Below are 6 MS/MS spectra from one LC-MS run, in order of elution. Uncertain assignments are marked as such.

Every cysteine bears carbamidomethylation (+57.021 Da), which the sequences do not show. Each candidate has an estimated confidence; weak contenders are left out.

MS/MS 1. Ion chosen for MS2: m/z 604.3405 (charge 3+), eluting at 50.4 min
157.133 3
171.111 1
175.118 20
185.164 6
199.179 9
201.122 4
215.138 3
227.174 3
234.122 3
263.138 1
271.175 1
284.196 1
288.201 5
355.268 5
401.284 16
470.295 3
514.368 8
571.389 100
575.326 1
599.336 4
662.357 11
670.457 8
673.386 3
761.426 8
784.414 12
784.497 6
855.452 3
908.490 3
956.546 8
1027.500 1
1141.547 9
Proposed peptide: KLLDQ(deam)GQAGDNVGILLR
Estimated probability: 0.85
Next best: KLLDQ(deam)GQAGDNVGLLLR (confidence 0.10)
Annotation, taking the likeliest candidate:
y1 175.12
y2 288.20
y3 401.28
y4 514.37
y5 571.39
y6 670.46
y7 784.50
y9 956.55
b3 355.27
b4 470.30
b5 599.34
b7 784.41
b8 855.45
b10 1027.50
b11 1141.55
y2-17 271.18
y13-18^2 662.36
internal GI 171.11
internal LL-28 199.18
internal LL 227.17
internal GIL 284.20

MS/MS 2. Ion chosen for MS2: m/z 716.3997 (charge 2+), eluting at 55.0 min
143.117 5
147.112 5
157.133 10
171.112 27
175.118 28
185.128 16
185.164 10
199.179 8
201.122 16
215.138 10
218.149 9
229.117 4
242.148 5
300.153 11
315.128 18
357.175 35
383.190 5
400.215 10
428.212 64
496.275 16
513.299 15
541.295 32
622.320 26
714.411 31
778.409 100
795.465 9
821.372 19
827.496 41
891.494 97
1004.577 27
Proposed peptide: LGAN(deam)AILGVSM(ox)AVAK
Estimated probability: 0.99
Annotation:
y1 147.11
y2 218.15
y6 622.32
y8 778.41
y9 891.49
y10 1004.58
b2 171.11
b3 242.15
b4 357.18
b5 428.21
b6 541.30
y2-17 201.12
y8-64 714.41
y9-64 827.50
a2 143.12
a5 400.22
a6 513.30
internal AI-28 157.13
internal AI 185.13
internal N(deam)AI 300.15
internal GAN(deam)A 315.13

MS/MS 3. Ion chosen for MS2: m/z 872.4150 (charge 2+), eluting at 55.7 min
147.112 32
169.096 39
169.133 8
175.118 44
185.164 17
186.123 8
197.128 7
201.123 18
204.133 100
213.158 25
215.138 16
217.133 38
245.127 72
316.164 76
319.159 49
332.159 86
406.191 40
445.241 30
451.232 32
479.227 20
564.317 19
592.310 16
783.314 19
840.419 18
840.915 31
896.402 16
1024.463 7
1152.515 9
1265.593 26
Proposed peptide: FPAYLQQLTM(ox)ESN(deam)GK
Estimated probability: 0.99
Annotation:
y1 147.11
y2 204.13
y3 319.16
y4 406.19
y7 783.31
y8 896.40
y9 1024.46
y10 1152.52
y11 1265.59
b2 245.13
b3 316.16
b4 479.23
b5 592.31
y2-18 186.12
a2 217.13
a4 451.23
a5 564.32
precursor-64^2 840.42
internal PA 169.10
internal LT-18 197.13
internal LT 215.14
internal PAY 332.16
internal PAYL 445.24
precursor-64^2 iso1 840.92

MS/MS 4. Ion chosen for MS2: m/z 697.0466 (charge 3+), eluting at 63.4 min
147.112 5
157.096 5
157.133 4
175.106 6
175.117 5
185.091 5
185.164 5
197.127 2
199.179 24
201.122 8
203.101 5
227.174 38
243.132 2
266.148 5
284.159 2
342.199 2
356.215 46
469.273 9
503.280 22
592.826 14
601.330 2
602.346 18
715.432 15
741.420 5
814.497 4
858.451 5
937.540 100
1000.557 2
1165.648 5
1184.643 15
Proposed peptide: TTPSVVAFTPSGEVLVGEVAK at M+1
Estimated probability: 0.90
Annotation:
y1 147.11
y5 503.28
y6 602.35
y7 715.43
y8 814.50
y10 1000.56
y12 1184.64
y12^2 592.83
b2 203.10
y2-17 201.12
b2-18 185.09
a2 175.11
internal PSV-18 266.15
internal PSV 284.16
internal EVL 342.20
internal PSVVAF 601.33

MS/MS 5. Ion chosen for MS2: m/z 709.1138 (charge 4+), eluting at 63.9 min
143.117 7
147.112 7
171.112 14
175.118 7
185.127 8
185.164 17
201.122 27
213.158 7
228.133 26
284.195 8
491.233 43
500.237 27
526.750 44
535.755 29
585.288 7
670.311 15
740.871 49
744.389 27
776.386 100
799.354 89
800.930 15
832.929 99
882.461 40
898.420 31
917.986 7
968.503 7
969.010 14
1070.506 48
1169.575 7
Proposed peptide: SVRPN(deam)DEVTAVLAVQ(deam)TELKECM(ox)VVK
Estimated probability: 0.85
Annotation:
y1 147.11
y12^2 740.87
y13^2 776.39
y14^2 832.93
y15^2 882.46
y16^2 917.99
y17^2 968.50
b6 670.31
b7 799.35
b8 898.42
b9^2 500.24
b10 1070.51
b10^2 535.76
b11 1169.58
b11^2 585.29
y13-64^2 744.39
y14-64^2 800.93
b9-18^2 491.23
b10-18^2 526.75
internal AV-28 143.12
internal AV 171.11
internal LA 185.13
internal VL-28 185.16
internal VT 201.12
internal VL 213.16
internal AVL 284.20
y17^2 iso1 969.01

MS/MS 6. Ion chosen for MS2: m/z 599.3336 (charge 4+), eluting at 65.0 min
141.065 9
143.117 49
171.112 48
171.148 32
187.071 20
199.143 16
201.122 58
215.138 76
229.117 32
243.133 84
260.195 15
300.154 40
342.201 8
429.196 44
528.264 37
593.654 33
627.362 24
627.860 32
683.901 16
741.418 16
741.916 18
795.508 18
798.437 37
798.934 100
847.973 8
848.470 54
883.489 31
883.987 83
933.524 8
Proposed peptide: ADLEVVAVNDLTDNKTLAHLLK at M+2
Estimated probability: 0.50
Next best: ADIEVVAVNDLTDNKTLAHLLK at M+2 (confidence 0.50)
Annotation, taking the likeliest candidate:
y2 260.20
y7 795.51
y11^2 627.36
y12^2 683.90
y13^2 741.42
y14^2 798.44
y15^2 847.97
y16^2 883.49
b2 187.07
b3 300.15
b4 429.20
b5 528.26
internal LEV 342.20
y11^2 iso1 627.86
y13^2 iso1 741.92
y14^2 iso1 798.93
y15^2 iso1 848.47
y16^2 iso1 883.99

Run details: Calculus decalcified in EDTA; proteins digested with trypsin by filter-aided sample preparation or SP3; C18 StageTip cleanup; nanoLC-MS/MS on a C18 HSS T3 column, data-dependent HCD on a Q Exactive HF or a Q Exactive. Protease: trypsin. Instrument | Q Exactive HF.